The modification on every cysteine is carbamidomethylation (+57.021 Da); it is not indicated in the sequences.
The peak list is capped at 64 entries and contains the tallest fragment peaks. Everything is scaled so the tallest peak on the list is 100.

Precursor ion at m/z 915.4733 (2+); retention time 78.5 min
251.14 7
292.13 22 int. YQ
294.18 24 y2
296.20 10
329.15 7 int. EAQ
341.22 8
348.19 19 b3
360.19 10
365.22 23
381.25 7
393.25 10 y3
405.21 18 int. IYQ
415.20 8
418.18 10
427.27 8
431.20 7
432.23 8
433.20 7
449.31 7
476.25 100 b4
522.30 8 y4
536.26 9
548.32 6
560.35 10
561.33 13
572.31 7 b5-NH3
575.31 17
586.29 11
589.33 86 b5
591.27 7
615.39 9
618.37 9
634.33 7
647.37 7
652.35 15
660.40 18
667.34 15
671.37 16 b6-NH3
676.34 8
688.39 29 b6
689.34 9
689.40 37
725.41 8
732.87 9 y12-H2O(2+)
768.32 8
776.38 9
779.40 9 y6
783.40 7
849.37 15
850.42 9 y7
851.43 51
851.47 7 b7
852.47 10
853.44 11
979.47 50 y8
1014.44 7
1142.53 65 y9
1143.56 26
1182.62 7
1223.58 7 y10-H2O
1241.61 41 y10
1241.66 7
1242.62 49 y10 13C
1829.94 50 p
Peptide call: AIYQIVYEAQEEVFK - 70%; else AIYQLVYEAQEEVFK - 25%
These differ only by I and L, which have the same mass.
Precursor neutral mass: 1828.932 Da

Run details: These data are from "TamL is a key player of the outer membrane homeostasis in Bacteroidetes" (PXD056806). The sample comes from Flavobacterium johnsoniae. Outer membrane or OMV proteins digested by FASP with trypsin; nanoLC (C18 Aurora 25 cm, 60 min gradient) on timsTOF Pro with DDA-PASEF. Sample conditions: medium: CYE medium. Proteins were proteolysed with trypsin. The peptides were measured on timsTOF Pro.